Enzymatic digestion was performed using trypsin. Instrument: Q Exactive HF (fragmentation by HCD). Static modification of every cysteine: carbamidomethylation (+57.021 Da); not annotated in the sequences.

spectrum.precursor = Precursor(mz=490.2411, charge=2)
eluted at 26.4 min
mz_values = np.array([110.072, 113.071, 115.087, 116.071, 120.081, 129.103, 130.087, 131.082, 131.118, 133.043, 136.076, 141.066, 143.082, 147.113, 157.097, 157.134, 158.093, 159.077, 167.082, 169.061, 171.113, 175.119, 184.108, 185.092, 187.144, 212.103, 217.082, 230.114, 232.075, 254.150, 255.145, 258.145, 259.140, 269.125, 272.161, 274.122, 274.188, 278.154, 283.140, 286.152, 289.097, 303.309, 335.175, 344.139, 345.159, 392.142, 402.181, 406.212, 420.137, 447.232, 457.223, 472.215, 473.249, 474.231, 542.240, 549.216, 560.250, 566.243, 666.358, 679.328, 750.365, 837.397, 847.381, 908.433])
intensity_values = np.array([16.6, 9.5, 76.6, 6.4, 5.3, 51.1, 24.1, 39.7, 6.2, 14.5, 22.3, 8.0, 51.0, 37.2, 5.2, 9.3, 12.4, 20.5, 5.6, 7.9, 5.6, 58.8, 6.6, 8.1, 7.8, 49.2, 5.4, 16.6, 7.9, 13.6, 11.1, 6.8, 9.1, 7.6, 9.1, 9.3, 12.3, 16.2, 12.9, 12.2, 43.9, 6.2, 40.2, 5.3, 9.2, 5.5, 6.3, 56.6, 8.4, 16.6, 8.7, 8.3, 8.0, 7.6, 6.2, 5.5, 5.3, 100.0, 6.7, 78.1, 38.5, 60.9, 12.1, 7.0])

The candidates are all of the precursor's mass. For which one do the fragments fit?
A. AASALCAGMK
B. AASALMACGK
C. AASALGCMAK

AASALCAGMK, labeled A.

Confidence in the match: very high, 99%
Fragment assignments:
115.087 → a2
129.103 → y1-H2O
130.087 → y1-NH3
131.082 → AS-CO internal
133.043 → imm. C(cam)
141.066 → AS-H2O internal
143.082 → b2
147.113 → y1
159.077 → AS internal
212.103 → b3-H2O
230.114 → b3
232.075 → CA internal
254.150 → SAL-H2O internal
272.161 → SAL internal
274.122 → LC internal
278.154 → y2
283.140 → b4-H2O
289.097 → CAG internal
335.175 → y3
345.159 → ALC internal
402.181 → LCAG internal
406.212 → y4
420.137 → CAGM internal
549.216 → y5-NH3
566.243 → y5
679.328 → y6
750.365 → y7
837.397 → y8
908.433 → y9